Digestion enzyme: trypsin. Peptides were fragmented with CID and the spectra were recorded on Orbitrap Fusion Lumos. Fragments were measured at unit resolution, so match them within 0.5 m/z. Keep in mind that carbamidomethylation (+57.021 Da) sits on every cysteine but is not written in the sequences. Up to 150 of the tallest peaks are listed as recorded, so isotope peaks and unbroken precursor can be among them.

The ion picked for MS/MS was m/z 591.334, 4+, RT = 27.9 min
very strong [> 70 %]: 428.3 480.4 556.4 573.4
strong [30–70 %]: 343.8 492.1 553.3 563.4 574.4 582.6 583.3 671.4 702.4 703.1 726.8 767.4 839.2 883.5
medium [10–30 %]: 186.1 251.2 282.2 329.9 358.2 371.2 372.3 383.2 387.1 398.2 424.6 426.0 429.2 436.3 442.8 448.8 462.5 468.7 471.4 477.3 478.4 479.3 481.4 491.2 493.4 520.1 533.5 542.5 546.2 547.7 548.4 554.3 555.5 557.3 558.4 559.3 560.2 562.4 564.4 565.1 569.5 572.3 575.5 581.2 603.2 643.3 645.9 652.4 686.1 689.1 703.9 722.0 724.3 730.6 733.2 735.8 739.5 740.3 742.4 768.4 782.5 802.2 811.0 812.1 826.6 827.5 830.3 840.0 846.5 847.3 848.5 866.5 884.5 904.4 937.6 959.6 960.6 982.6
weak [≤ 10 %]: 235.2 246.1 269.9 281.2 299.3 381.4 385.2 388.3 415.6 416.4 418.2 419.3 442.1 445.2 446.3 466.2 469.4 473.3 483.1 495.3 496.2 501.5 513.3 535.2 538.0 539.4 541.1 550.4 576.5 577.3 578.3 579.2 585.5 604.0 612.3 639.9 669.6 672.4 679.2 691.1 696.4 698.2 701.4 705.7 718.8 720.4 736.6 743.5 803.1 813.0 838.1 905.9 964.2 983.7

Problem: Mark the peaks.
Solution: 371.2 y3, 428.3 y4, 556.4 y5, 671.4 y6, 742.4 y7, 702.4 y13^2, 767.4 y14^2, 839.2 y16^2, 964.2 y18^2, 726.8 y20^3, 186.1 b2, 299.3 b3, 436.3 b4, 573.4 b5, 343.8 b6^2, 959.6 b9, 480.4 b9^2, 418.2 b4-H2O, 429.2 y4 M+1, 557.3 y5 M+1, 574.4 b5 M+1, 672.4 y6 M+1

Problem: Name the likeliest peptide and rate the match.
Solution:
1. GKLHHIGSEPVRVPLADQGPVR	secure

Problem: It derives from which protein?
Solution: Trehalose phosphorylase (H641_01868, U1GMM3), residues 772 to 793 (not unique: other genes encoding it, 1).

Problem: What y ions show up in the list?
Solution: y3, y4, y5, y6, y7, y13, y14, y16, y18 and y20.